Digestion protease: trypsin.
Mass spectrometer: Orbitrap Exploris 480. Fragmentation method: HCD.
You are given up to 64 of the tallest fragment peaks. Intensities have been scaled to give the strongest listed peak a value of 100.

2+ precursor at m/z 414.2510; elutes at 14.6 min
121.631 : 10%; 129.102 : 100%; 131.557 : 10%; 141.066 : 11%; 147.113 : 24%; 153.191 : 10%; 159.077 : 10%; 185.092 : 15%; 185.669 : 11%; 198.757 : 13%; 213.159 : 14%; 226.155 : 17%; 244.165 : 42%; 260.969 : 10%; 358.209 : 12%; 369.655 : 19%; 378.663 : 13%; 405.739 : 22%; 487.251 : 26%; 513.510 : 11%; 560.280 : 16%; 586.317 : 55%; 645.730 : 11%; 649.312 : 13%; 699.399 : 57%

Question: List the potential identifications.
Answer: KLVENPK (secure)

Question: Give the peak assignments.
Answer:
- 129.102: y1-18
- 147.113: y1
- 213.159: LV internal
- 226.155: y2-18
- 244.165: y2
- 358.209: y3
- 405.739: precursor-17^2
- 487.251: y4
- 586.317: y5
- 699.399: y6

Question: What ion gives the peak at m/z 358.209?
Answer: At m/z 358.209: y3, corresponding to the last 3 residues (NPK), charge 1+.